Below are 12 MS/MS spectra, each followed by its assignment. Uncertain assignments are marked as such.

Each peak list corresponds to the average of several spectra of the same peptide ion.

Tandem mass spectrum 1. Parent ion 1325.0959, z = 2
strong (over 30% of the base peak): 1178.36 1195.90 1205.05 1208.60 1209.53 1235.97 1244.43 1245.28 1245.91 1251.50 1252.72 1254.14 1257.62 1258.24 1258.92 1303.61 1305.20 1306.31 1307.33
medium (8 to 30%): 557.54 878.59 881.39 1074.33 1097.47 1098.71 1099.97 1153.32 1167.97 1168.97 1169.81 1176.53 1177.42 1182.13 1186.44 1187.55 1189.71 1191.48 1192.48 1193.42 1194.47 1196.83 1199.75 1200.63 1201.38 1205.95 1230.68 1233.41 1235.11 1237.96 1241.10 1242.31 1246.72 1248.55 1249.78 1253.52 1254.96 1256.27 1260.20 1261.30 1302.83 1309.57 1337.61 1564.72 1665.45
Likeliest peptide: (me2)-TVGSSNN(deam)IS(ph)VQSS(ph)PSHGYTPTIAK(me2)
Certainty: 0.20
Close rivals: (me2)-TVGSS(ph)NN(deam)ISVQSS(ph)PSHGYTPTIAK(me2) - 0.15; (me2)-TVGS(ph)S(ph)NNISVQ(deam)SSPSHGYTPTIAK(me2) - 0.15; (me2)-TVGS(ph)SNN(deam)ISVQSS(ph)PSHGYTPTIAK(me2) - 0.05; something else - 0.45
The site of the modification is ambiguous.
Peak identities for the first candidate:
m/z 1178.36: b11-H2O+
m/z 1199.75: y11+
m/z 1098.71: b11-H3PO4+
m/z 1200.63: y11+ isotope
m/z 1564.72: y14-NH3+
m/z 878.59: y8+
m/z 557.54: y5+

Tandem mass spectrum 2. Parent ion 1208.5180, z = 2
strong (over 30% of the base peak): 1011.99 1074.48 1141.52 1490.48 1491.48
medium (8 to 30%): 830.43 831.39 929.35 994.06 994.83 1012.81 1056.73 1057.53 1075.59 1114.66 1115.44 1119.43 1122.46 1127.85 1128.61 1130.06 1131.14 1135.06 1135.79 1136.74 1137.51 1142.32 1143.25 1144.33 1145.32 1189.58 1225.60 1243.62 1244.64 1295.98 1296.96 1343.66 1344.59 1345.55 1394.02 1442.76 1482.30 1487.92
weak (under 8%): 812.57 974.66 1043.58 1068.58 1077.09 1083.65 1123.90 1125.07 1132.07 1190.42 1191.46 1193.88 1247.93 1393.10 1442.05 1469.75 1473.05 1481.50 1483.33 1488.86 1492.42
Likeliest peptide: (me2)-SRSEIN(deam)DEDEAS(ph)GEEELLEK(me2)
Certainty: 0.90
Close rivals: none close
Backbone bonds with an ion: 2 of 19
Peak identities:
m/z 1141.52: y9+
m/z 1142.32: y9+ isotope
m/z 1243.62: y11-H3PO4+
m/z 1344.59: b12-H3PO4+
m/z 1244.64: y11-H3PO4+ isotope
m/z 1114.66: y10-H3PO4+
m/z 1481.50: b13-H2O+
m/z 1043.58: y9-H3PO4+
m/z 974.66: y8+

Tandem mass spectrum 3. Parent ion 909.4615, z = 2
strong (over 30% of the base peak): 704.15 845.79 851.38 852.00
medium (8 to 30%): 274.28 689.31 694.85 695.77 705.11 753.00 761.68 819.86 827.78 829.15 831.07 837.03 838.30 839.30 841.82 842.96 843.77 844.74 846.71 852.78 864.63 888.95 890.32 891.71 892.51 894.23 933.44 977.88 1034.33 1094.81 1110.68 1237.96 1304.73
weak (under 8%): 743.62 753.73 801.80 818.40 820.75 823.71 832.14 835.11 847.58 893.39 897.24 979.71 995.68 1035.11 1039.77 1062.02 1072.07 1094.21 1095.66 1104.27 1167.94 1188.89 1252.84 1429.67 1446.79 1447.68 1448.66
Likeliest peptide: (me2)-AVDSLPLPRPSS(ph)SEVR
Certainty: 0.30
Close rivals: (me2)-AVDSLPLPRPS(ph)SSEVR - 0.25; (me2)-AVDSLPLPRPSSS(ph)EVR - 0.25; (me2)-AVDS(ph)LPLPRPSSSEVR - 0.05
The site of the modification is ambiguous.
Peak identities for the first candidate:
m/z 704.15: y13-H3PO4++
m/z 753.00: y13++
m/z 1304.73: y11+
m/z 274.28: y2+
m/z 761.68: y14-H3PO4++
m/z 1446.79: b14-H3PO4+
m/z 1447.68: b14-H3PO4+ isotope
m/z 743.62: y7-H3PO4+

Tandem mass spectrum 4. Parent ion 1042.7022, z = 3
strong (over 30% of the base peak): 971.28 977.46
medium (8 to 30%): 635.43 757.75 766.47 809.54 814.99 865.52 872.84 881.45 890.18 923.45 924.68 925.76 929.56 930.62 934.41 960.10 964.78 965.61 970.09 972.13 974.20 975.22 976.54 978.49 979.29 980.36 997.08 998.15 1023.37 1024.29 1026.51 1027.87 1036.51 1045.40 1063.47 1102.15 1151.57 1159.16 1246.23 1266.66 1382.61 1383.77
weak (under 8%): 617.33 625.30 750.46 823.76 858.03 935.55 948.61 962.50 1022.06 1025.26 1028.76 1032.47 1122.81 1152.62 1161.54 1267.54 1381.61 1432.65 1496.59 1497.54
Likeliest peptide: (me2)-FLLDYEN(deam)IDDDDDS(ph)DAES(ph)DDDEESK(me2)
Certainty: 0.90
Close rivals: (me2)-FLLDYEN(deam)IDDDDDS(ph)DAESDDDEES(ph)K(me2) - 0.05
The site of the modification is ambiguous.
Backbone bonds with an ion: 11 of 24
Peak identities for the first candidate:
m/z 1063.47: y9-H3PO4+
m/z 934.41: y8-H3PO4+ or b16-H3PO4++
m/z 635.43: y5+
m/z 766.47: y13-H3PO4++
m/z 865.52: y7+
m/z 881.45: y15-H3PO4++ or b14-H2O++
m/z 1102.15: y18++
m/z 872.84: y14++
m/z 809.54: b6+
m/z 1382.61: b11+
m/z 1045.40: y17++
m/z 757.75: y12++
m/z 750.46: y6+
m/z 1032.47: y8+
m/z 625.30: y11-H3PO4++
m/z 823.76: y14-H3PO4++
m/z 1161.54: y9+
m/z 1497.54: b12+

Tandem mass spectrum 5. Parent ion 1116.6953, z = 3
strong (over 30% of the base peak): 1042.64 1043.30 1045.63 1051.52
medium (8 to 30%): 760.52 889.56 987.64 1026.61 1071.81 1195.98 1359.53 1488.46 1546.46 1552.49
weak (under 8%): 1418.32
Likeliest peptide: (me2)-GMDVDEDDS(ph)DDDEEEDS(ph)EDEEEEETPK(me2)
Certainty: 0.40
Close rivals: (me2)-GMDVDEDDS(ph)DDDEEEDSEDEEEEET(ph)PK(me2) - 0.10; (me2)-GMDVDEDDSDDDEEEDS(ph)EDEEEEET(ph)PK(me2) - 0.05; something else - 0.45
The site of the modification is ambiguous.
Peak identities for the first candidate:
m/z 1043.30: b17++
m/z 1488.46: b24++
m/z 889.56: y7+
m/z 1359.53: b22++
m/z 1546.46: b13+
m/z 760.52: y6+

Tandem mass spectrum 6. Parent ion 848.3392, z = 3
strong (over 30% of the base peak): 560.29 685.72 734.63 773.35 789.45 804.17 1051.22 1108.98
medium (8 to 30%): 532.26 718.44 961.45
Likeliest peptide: (me2)-SIAEMGEVDEDS(ph)ESS(ph)AK(me2)EEEK(me2)
Certainty: 0.20
Close rivals: (me2)-SIAEMGEVDEDS(ph)ES(ph)SAK(me2)EEEK(me2) - 0.15; (me2)-SIAEMGEVDEDSES(ph)S(ph)AK(me2)EEEK(me2) - 0.15; something else - 0.50
The site of the modification is ambiguous.
Peak identities for the first candidate:
m/z 1108.98: y19-H3PO4++
m/z 560.29: b5+
m/z 789.45: y6+
m/z 718.44: y5+
m/z 532.26: a5+

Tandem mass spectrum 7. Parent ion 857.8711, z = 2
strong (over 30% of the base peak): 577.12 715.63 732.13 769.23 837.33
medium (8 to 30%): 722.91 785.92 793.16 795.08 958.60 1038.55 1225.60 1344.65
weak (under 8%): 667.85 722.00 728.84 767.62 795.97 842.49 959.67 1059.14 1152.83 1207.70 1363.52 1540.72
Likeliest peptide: (me2)-GS(ph)PDYGRGAS(ph)PVAHK(me2)
Certainty: 0.80
Close rivals: (me2)-GS(ph)PDY(ph)GRGASPVAHK(me2) - 0.05; something else - 0.15
The site of the modification is ambiguous.
Peak identities for the first candidate:
m/z 577.12: y11-H3PO4++
m/z 732.13: y13++
m/z 722.91: y13-H2O++
m/z 1038.55: b10-H3PO4+
m/z 1152.83: y11-H3PO4+
m/z 722.00: b14-H3PO4++
m/z 1540.72: b14+

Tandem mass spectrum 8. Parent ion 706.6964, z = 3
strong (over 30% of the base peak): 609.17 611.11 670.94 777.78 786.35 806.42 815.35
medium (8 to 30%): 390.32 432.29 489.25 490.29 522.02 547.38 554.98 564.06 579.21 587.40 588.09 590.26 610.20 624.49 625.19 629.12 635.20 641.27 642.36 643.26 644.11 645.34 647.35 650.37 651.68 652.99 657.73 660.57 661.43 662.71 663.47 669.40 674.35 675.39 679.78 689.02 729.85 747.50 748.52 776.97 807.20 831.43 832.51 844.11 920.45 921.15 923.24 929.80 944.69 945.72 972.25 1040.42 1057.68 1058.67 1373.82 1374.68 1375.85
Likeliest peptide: (ac)-AM(ox)EVTQLLIN(deam)AQSIDGTVR
Certainty: 0.45
Close rivals: (ac)-AM(ox)EVTQLLINAQ(deam)SIDGTVR - 0.30; (ac)-AM(ox)EVTQ(deam)LLINAQSIDGTVR - 0.20
The site of the modification is ambiguous.
Peak identities for the first candidate:
m/z 815.35: y15++
m/z 777.78: b14-H2O++
m/z 786.35: b14++
m/z 831.43: b7+
m/z 547.38: y5+
m/z 747.50: y7+
m/z 489.25: b4+
m/z 1057.68: b9+
m/z 944.69: b8+
m/z 660.57: y6+
m/z 1058.67: b9+ isotope
m/z 432.29: y4+
m/z 390.32: b3+
m/z 923.24: b17++
m/z 844.11: b15++
m/z 748.52: y7+ isotope
m/z 588.09: y11++
m/z 929.80: y17++
m/z 832.51: b7+ isotope
m/z 590.26: b5+
m/z 490.29: b4+ isotope

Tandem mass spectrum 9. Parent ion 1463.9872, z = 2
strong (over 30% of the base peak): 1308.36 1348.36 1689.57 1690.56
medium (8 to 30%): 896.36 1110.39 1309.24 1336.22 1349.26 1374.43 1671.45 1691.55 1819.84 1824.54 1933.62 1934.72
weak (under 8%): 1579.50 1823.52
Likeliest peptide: (me2)-DAPAES(ph)DAEDEPEDDEGGDDSDSES(ph)K(me2)
Certainty: 0.20
Close rivals: (me2)-DAPAES(ph)DAEDEPEDDEGGDDSDS(ph)ESK(me2) - 0.20; (me2)-DAPAES(ph)DAEDEPEDDEGGDDS(ph)DSESK(me2) - 0.20; something else - 0.40
The site of the modification is ambiguous.
Peak identities for the first candidate:
m/z 1689.57: y15+
m/z 1690.56: y15+ isotope
m/z 1348.36: y12+
m/z 1308.36: y23++
m/z 1349.26: y12+ isotope
m/z 1933.62: y17+
m/z 1671.45: y15-H2O+
m/z 896.36: b9-H3PO4+
m/z 1934.72: y17+ isotope
m/z 1823.52: b16+
m/z 1579.50: b14+

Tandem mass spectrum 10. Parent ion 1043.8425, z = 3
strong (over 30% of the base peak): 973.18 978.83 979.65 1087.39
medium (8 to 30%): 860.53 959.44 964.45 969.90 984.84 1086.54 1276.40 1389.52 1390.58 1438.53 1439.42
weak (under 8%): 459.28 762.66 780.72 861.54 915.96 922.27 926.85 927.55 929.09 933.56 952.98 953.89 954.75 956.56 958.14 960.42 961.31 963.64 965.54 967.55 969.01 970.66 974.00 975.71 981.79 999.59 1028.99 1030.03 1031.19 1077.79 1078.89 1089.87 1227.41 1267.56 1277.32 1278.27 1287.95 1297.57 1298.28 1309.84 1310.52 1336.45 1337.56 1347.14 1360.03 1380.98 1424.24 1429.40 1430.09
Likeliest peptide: (me2)-K(me2)RSAPTT(ph)PINQNAAAAFAAVS(ph)EEERQK(me2)
Certainty: 0.40
Close rivals: (me2)-K(me2)RS(ph)APTTPINQNAAAAFAAVS(ph)EEERQK(me2) - 0.30; (me2)-K(me2)RSAPT(ph)TPINQNAAAAFAAVS(ph)EEERQK(me2) - 0.10; (me2)-K(me2)RS(ph)APTT(ph)PINQNAAAAFAAVSEEERQK(me2) - 0.05; something else - 0.15
The site of the modification is ambiguous.
Peak identities for the first candidate:
m/z 964.45: y17++
m/z 860.53: b7-H2O+
m/z 1429.40: b26-H3PO4++
m/z 1028.99: y19-H3PO4++
m/z 459.28: y3+
m/z 861.54: b7-H2O+ isotope
m/z 1424.24: y26-H3PO4++

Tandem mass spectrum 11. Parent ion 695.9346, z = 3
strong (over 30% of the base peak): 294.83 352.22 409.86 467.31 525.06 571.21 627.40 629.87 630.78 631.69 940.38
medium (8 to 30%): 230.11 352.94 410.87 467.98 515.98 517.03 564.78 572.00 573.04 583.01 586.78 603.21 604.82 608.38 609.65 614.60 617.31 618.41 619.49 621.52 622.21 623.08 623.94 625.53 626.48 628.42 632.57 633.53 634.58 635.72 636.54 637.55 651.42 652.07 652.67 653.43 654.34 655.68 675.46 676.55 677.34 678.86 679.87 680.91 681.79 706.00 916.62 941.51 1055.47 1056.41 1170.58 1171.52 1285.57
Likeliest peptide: Q(pyro)PS(ph)YGRGNDDDDDEQRR
Certainty: 0.90
Close rivals: none close
Backbone bonds with an ion: 7 of 16
Peak identities:
m/z 525.06: y8++
m/z 409.86: y6++
m/z 467.31: y7++
m/z 571.21: y14+++
m/z 352.22: y5++
m/z 294.83: y4++
m/z 940.38: b9-H3PO4+
m/z 1055.47: b10-H3PO4+
m/z 941.51: b9-H3PO4+ isotope
m/z 654.34: b6-H3PO4+
m/z 634.58: b11++
m/z 230.11: y3++
m/z 1056.41: b10-H3PO4+ isotope

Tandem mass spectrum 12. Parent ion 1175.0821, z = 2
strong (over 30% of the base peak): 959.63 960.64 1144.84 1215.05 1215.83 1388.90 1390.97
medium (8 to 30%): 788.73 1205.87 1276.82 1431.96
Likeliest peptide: VQLAETYLSQ(deam)AALGDAN(deam)ADAIGR
Certainty: 0.65
Close rivals: VQ(deam)LAETYLSQAALGDAN(deam)ADAIGR - 0.20
The site of the modification is ambiguous.
Peak identities for the first candidate:
m/z 1144.84: y12+
m/z 1215.83: y13+
m/z 1276.82: b12+
m/z 1431.96: y15+
m/z 788.73: y8+ or b7-NH3+
m/z 1205.87: b11+

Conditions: Taxon: Arabidopsis thaliana. Fragment ions were generated by CID. Fragment tolerance: 0.5 m/z.